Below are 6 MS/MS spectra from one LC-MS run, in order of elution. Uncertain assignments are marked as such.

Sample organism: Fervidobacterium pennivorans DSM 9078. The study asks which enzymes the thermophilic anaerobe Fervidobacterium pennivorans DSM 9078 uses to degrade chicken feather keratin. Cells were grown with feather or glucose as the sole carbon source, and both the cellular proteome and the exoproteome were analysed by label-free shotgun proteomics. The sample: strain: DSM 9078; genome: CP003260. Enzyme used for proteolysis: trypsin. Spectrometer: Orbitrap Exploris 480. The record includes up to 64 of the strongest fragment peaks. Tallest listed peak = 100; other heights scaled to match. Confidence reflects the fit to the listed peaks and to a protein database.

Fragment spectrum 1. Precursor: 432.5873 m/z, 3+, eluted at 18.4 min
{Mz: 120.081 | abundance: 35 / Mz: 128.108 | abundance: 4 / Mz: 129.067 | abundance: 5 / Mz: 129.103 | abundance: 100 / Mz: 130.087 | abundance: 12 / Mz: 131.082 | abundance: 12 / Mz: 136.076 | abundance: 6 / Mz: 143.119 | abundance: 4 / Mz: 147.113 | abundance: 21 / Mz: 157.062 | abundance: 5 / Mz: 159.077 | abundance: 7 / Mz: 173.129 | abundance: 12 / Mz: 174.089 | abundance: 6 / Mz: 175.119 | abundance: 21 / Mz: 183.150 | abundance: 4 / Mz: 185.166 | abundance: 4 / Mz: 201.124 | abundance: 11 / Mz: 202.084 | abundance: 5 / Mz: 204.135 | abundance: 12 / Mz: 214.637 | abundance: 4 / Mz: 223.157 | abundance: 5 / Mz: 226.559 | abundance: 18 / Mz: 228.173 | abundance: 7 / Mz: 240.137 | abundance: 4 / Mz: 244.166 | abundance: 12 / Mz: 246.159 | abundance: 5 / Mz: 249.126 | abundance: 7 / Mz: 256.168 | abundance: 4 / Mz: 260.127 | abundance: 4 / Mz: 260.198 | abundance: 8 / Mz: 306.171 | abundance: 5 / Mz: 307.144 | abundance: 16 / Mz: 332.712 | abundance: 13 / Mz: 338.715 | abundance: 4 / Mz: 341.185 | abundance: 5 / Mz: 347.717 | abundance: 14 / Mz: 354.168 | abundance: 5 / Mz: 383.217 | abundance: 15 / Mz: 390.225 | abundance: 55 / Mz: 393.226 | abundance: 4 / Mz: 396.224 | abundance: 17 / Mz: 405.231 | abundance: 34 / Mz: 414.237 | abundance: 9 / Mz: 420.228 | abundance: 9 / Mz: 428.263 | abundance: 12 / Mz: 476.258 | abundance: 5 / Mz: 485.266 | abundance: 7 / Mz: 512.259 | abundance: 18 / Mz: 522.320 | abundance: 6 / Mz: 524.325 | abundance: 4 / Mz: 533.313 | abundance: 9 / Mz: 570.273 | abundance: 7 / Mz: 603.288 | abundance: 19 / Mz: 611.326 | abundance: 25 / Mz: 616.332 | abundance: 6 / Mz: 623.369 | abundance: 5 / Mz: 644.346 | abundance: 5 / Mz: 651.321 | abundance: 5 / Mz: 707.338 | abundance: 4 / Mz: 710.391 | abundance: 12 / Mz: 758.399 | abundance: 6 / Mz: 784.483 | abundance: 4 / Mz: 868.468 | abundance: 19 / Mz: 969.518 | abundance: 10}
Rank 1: VKVTGTVVEHAR (confidence 0.99)
Calculated monoisotopic mass: 1294.7357 Da
Peak identities: 175.119: y1; 228.173: b2; 246.159: y2; 260.127: internal TGT; 306.171: y5^2+; 383.217: y3; 476.258: y9-H2O^2+; 485.266: y9^2+; 512.259: y4; 611.326: y5; 710.391: y6; 784.483: b8; 868.468: y8; 969.518: y9

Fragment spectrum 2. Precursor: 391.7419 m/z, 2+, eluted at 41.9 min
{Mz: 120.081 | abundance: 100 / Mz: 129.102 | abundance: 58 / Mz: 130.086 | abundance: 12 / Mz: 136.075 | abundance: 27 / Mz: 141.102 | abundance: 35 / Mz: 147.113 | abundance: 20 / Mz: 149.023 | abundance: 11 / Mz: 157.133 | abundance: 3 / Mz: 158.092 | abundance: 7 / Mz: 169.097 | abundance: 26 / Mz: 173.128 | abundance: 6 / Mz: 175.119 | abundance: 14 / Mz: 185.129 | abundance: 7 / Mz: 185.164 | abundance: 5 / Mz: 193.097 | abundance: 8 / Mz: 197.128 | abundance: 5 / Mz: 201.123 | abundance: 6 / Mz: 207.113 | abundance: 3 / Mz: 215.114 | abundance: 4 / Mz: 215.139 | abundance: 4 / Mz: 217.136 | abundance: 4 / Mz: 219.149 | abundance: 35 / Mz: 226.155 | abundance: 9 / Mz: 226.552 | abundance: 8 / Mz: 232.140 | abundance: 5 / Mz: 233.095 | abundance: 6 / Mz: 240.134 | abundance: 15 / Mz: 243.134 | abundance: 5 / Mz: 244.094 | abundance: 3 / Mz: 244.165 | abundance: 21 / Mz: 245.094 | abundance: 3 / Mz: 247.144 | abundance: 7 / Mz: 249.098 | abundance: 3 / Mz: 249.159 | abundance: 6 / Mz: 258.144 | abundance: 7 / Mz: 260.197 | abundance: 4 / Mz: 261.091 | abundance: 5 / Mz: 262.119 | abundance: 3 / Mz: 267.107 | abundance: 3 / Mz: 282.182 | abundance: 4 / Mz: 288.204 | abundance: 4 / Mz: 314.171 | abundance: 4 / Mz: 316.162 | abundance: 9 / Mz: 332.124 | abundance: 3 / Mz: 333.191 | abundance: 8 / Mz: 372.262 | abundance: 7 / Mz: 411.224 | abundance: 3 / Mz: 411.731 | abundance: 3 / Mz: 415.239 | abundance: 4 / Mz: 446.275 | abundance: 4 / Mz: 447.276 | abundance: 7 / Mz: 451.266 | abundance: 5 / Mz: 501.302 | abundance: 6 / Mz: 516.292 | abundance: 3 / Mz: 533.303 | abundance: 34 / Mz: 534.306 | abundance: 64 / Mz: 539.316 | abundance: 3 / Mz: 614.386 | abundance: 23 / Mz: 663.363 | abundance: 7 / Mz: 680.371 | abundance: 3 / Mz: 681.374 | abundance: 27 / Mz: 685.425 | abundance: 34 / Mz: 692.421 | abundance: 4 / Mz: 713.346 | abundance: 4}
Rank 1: PALEKPK (confidence 0.99)
Calculated monoisotopic mass: 781.4698 Da
Peak identities: 129.102: y1-H2O; 130.086: y1-NH3; 141.102: a2; 147.113: y1; 169.097: b2; 226.155: y2-H2O; 244.165: y2; 282.182: b3; 314.171: internal ALE; 372.262: y3; 411.224: b4; 501.302: y4; 539.316: b5; 614.386: y5; 685.425: y6

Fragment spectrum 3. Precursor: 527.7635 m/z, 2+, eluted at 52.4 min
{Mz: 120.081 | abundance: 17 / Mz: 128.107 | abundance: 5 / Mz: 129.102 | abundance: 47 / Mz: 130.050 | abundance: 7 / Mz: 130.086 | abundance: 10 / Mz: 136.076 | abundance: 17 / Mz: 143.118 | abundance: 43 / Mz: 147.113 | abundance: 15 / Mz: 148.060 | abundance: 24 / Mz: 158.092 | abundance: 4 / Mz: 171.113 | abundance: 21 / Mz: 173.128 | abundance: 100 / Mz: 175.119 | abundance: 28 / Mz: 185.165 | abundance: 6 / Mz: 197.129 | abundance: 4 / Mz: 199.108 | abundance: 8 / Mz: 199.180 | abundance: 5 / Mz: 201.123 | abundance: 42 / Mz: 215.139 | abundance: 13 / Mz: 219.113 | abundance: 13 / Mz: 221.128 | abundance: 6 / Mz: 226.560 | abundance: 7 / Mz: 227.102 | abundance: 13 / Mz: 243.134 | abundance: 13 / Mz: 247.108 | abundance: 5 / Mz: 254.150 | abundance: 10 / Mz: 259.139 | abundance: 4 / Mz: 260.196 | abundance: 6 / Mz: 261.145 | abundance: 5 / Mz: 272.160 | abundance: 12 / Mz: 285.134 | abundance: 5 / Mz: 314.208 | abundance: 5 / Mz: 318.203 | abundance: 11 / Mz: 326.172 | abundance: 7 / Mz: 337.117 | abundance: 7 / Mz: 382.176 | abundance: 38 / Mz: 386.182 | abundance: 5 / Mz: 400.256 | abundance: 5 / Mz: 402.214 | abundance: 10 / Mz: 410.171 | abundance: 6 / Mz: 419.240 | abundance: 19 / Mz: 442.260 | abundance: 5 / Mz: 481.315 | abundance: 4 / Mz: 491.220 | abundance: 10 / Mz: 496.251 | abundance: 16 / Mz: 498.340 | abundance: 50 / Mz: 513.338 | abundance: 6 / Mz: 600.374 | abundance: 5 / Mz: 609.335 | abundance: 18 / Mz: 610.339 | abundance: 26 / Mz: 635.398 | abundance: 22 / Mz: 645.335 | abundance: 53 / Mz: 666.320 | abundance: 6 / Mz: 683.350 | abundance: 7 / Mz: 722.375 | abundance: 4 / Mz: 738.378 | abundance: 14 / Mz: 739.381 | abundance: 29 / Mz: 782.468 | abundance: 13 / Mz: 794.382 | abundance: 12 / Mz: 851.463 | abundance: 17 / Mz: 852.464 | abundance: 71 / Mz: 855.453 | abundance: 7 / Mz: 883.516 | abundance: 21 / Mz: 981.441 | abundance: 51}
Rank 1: KFFAGDQLE (confidence 0.60); or something else (confidence 0.40)
Peak identities: 120.081: imm. F; 130.050: y1-H2O; 148.060: y1; 243.134: y2-H2O; 259.139: b2-NH3; 261.145: y2; 666.320: b6; 794.382: b7

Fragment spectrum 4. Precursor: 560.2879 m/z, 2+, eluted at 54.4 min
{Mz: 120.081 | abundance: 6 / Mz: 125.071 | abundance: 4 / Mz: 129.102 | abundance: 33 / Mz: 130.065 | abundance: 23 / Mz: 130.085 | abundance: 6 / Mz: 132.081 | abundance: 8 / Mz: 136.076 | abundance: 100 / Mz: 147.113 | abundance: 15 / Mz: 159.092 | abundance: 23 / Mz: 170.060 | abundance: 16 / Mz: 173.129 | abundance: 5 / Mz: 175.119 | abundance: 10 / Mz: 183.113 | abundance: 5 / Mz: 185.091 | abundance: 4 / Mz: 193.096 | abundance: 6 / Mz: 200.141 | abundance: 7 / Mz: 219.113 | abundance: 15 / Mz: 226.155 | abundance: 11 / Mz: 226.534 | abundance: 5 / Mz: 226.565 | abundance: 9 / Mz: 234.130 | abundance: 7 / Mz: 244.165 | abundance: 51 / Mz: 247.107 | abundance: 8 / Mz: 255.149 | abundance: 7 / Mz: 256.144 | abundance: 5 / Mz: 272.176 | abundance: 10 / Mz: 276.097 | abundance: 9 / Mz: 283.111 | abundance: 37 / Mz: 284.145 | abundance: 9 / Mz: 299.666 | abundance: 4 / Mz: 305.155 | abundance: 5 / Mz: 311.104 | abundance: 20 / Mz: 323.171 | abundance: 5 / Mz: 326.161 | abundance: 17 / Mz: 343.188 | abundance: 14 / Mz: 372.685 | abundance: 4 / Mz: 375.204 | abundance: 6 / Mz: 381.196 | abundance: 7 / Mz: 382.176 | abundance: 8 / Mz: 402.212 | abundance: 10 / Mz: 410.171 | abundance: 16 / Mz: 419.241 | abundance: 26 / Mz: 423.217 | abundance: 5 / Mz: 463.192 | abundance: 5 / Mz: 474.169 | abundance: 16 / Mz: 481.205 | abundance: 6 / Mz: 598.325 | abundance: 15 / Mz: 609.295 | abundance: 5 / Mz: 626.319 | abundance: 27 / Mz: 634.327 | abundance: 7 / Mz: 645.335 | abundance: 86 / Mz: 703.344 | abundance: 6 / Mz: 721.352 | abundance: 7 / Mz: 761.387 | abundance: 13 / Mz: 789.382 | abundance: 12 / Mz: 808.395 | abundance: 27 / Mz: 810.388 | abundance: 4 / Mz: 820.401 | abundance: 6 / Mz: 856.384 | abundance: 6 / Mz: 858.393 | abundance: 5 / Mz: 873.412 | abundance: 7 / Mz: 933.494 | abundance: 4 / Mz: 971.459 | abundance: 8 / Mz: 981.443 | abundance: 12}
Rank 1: WLETTDKGGL (confidence 0.60); or something else (confidence 0.40)
Peak identities: 159.092: imm. W; 272.176: a2; 820.401: y8; 933.494: y9; 971.459: b9-NH3

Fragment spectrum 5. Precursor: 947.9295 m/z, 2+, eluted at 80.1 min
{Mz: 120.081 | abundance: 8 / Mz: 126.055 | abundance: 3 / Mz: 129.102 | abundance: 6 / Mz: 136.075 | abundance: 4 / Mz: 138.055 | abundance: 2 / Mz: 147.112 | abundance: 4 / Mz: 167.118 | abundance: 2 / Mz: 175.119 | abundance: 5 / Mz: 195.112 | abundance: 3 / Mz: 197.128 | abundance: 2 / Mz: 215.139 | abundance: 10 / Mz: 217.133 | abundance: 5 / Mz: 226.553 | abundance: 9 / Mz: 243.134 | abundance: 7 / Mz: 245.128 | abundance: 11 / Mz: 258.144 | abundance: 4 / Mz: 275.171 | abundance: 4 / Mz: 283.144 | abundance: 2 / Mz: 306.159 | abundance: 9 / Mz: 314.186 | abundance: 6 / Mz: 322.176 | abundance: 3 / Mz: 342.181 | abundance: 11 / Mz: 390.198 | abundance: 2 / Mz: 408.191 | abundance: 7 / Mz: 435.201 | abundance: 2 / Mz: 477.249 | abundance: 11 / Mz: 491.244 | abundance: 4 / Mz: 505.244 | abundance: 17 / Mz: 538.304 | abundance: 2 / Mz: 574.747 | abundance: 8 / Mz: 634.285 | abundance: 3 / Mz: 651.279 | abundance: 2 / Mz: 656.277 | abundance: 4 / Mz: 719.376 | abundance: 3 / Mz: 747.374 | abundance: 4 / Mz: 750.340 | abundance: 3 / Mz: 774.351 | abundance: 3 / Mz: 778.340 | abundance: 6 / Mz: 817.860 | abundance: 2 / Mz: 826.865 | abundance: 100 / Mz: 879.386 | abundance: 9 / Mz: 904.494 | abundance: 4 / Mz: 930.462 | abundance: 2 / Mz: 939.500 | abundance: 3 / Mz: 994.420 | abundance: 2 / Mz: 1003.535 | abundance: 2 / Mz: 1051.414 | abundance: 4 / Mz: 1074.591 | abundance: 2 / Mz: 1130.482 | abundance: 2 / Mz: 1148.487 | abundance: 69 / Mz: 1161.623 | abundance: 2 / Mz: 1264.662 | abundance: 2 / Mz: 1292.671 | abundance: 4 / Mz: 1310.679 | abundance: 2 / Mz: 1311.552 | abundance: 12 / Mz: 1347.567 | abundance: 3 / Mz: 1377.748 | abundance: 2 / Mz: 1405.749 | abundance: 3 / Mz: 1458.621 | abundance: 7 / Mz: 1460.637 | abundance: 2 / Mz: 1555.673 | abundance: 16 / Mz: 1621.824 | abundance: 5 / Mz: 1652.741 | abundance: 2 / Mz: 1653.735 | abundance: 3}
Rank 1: ELPPFYPGDEVSEEMR (confidence 0.99)
Calculated monoisotopic mass: 1893.8455 Da
Peak identities: 120.081: imm. F; 136.075: imm. Y; 167.118: internal PP-CO; 175.119: y1; 195.112: internal PP; 215.139: a2; 217.133: internal PF-CO; 243.134: b2; 245.128: internal PF; 306.159: y2; 322.176: b3-H2O; 342.181: internal PPF; 408.191: internal PFY; 435.201: y3; 505.244: internal PPFY; 574.747: y10^2+; 651.279: y5; 656.277: y11^2+; 719.376: a6; 747.374: b6; 750.340: y6; 778.340: y13^2+; 817.860: y14-H2O^2+; 826.865: y14^2+; 879.386: y7; 994.420: y8; 1130.482: y10-H2O; 1148.487: y10; 1311.552: y11; 1458.621: y12; 1555.673: y13

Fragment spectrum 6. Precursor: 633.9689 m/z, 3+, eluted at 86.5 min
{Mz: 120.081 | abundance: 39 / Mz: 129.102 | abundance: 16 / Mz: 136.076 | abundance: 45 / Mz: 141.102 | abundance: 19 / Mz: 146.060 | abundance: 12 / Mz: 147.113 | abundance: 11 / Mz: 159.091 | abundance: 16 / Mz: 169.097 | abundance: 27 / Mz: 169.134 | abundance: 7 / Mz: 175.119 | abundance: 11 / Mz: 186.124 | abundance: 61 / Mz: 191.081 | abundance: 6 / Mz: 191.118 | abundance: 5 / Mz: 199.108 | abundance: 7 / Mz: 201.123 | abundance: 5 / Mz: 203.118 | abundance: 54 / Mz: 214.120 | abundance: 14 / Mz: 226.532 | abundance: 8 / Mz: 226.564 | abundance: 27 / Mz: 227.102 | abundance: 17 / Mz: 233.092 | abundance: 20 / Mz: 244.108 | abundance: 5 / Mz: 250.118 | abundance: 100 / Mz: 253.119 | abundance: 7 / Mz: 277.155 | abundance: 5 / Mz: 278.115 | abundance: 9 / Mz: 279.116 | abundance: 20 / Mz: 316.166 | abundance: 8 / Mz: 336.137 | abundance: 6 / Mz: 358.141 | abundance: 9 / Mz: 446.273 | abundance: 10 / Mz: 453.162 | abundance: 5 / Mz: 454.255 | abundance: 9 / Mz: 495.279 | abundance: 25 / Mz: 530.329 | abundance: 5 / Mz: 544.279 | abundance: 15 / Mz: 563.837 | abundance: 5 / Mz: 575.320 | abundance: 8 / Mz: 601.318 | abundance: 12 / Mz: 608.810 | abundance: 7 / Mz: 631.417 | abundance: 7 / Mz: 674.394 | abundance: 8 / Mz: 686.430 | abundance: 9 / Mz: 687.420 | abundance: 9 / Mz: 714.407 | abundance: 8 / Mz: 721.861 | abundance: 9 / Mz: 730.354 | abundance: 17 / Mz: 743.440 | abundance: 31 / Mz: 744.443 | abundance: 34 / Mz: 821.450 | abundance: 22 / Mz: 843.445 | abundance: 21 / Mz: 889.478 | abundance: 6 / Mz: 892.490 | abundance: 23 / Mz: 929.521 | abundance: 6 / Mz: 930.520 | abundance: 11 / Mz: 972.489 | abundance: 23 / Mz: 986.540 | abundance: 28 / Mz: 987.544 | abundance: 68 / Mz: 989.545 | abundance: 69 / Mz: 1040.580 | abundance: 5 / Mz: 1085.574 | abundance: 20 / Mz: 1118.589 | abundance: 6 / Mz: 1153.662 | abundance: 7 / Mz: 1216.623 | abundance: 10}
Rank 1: NVEDPEMLEEIFHAAR (confidence 0.99)
Calculated monoisotopic mass: 1898.8833 Da
Peak identities: 120.081: imm. F; 175.119: y1; 186.124: a2; 214.120: b2; 358.141: internal PEM; 454.255: y4; 601.318: y5; 608.810: y10^2+; 714.407: y6; 721.861: y12^2+; 843.445: y7; 972.489: y8; 1085.574: y9; 1216.623: y10